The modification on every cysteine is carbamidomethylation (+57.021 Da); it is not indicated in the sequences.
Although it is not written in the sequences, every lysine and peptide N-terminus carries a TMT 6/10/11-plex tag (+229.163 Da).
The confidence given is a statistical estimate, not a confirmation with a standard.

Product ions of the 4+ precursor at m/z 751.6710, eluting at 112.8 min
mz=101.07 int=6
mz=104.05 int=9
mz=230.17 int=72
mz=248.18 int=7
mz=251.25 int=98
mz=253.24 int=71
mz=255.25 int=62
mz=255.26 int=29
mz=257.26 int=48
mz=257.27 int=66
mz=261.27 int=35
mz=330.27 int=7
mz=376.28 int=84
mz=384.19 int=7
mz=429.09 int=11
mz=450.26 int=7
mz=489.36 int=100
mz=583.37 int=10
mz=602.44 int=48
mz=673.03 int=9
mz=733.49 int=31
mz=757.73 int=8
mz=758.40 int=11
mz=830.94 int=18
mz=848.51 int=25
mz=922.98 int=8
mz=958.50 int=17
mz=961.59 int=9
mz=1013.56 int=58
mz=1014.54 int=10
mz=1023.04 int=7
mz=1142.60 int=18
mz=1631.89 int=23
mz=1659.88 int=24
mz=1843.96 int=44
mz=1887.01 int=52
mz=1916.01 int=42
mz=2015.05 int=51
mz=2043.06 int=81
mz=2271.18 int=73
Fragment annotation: y1 at 376.28; y2 at 489.36; y3 at 602.44; y4 at 733.49; y5 at 848.51; y6 at 961.59; b7 at 1013.56; b8 at 1142.60; b10 at 1659.88; b12 at 1843.96; b14 at 2043.06; b16 at 2271.18; b16(3+) at 757.73; b3-NH3 at 583.37; a10 at 1631.89; internal PSAQ at 384.19; Imm-Q at 101.07; Imm-M at 104.05; cleaved tag at 230.17
Best candidate: RLTPSNDECKPSAQLN[+0.9840]MLIK
Probability: 0.80
Also possible: RLTPSN[+0.9840]DECKPSAQLNMLIK (confidence 0.15)
Same sequence; the site is what is uncertain.
Protein: protein-glutamine gamma-glutamyltransferase (A0A3Q2CZ39); Residues: 455-474; Protein's organism: Cyprinodon variegatus; Precursor neutral mass: 3002.655 Da

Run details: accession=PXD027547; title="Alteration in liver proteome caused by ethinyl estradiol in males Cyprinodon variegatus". The sample was obtained from Cyprinodon variegatus. Sample details: run type: fraction series; material: liver; sex: male; TMT mix: 5 ethinyl estradiol 100 ng/L pools and 5 solvent control (DMSO) pools; time: 7 days exposure. Protein cleavage by trypsin. What were the spectra measured on? LTQ Orbitrap Elite.